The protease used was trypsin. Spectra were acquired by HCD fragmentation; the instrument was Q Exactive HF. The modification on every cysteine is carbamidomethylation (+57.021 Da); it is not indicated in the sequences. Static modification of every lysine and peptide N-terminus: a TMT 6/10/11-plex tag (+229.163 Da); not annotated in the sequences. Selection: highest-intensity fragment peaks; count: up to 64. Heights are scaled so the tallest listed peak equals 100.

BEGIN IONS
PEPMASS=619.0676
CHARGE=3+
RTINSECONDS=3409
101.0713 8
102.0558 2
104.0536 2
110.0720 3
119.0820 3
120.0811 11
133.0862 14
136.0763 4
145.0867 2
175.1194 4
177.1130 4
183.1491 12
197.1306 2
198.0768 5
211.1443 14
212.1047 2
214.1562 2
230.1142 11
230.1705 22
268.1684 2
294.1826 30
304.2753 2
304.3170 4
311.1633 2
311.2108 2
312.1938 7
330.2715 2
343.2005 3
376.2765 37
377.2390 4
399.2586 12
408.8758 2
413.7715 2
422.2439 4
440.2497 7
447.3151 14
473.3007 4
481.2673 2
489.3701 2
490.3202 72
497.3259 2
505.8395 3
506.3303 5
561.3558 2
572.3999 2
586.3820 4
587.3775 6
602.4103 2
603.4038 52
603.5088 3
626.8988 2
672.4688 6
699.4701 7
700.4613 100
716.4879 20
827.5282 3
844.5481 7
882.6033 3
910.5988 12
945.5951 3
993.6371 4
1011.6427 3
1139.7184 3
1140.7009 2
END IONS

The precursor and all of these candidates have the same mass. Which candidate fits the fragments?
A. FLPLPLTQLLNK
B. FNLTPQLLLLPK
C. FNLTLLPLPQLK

Answer: A

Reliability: 0.99
Explained peaks: 101.07 = Imm-Q; 120.08 = Imm-F; 183.15 = int LP-CO; 211.14 = int LP; 212.10 = int TQ-H2O; 230.11 = int TQ; 230.17 = tag ion; 294.18 = int PLT-H2O; 312.19 = int PLT; 343.20 = int LTQ; 376.28 = y1; 377.24 = b1; 440.25 = int PLTQ; 473.30 = y6(2+); 490.32 = b2; 586.38 = y3-NH3; 587.38 = b3; 603.40 = y3; 672.47 = a4; 700.46 = b4; 716.49 = y4; 827.53 = y5-NH3; 844.55 = y5; 882.60 = a6; 910.60 = b6; 945.60 = y6; 993.64 = b7-H2O; 1011.64 = b7